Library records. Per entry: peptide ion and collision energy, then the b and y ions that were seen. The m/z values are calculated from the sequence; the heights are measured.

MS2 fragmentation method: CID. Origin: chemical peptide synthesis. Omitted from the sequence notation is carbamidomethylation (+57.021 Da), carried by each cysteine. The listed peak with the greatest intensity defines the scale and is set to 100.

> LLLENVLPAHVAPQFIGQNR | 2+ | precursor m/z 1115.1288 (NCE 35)
340.259 1 b3
417.220 1 y3
469.302 1 b4
474.242 6 y4
550.827 1 b10++
565.309 1 y10++
583.345 1 b5
587.326 2 y5
600.361 1 b11++
633.839 1 y11++
669.357 1 y12++
682.413 8 b6
684.406 1 b13++
717.884 2 y13++
734.394 4 y6
748.435 1 b14++
774.426 5 y14++
795.497 6 b7
823.960 2 y15++
862.453 1 y7
878.511 1 b16++
880.981 8 y16++
892.550 1 b8
959.506 43 y8
963.587 1 b9
971.051 1 b18++
1028.073 1 b19++
1030.543 45 y9
1058.587 2 y19++
1100.646 9 b10
1129.611 17 y10
1199.715 23 b11
1266.670 14 y11
1270.752 24 b12
1337.707 4 y12
1367.805 1 b13
1434.760 100 y13
1495.863 2 b14
1547.844 17 y14
1642.932 2 b15
1646.912 1 y15
1756.016 4 b16
1760.955 1 y16
1813.037 1 b17
1889.998 1 y17
1941.096 1 b18

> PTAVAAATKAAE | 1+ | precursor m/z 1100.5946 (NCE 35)
369.213 2 b4
418.230 1 y4
440.250 4 b5
511.287 10 b6
519.277 5 y5
582.325 16 b7
590.314 5 y6
661.352 4 y7
683.372 16 b8
732.389 4 y8
811.467 27 b9
831.457 2 y9
882.504 73 b10
902.494 2 y10
953.541 100 b11
1003.542 1 y11

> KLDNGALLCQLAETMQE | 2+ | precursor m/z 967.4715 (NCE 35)
276.119 5 y2
357.213 4 b3
407.159 13 y3
413.245 1 b8++
471.256 5 b4
493.260 1 b9++
508.207 19 y4
528.278 4 b5
557.290 1 b10++
599.315 17 b6
637.250 16 y5
649.350 3 b12++
708.287 27 y6
712.399 41 b7
764.395 27 b14++
821.371 41 y7
825.483 86 b8
829.916 20 b15++
893.945 100 b16++
949.430 40 y8

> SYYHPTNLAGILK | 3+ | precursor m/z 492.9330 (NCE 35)
147.113 1 y1
187.144 1 y3++
251.103 8 b2
251.173 8 y5++
260.197 1 y2
276.116 1 b4++
307.715 1 y6++
364.737 1 y7++
373.281 1 y3
375.166 1 b6++
414.166 1 b3
415.261 1 y8++
430.302 6 y4
432.188 1 b7++
463.787 5 y9++
501.340 5 y5
524.248 3 b9++
532.317 2 y10++
551.225 1 b4
552.759 1 b10++
609.301 1 b11++
613.848 100 y11++
648.278 1 b5
665.843 1 b12++
695.380 4 y12++
728.466 1 y7
749.325 1 b6
829.514 1 y8
863.368 1 b7
926.567 7 y9
976.452 1 b8
1047.489 1 b9
1063.626 1 y10
1104.511 1 b10
1217.595 1 b11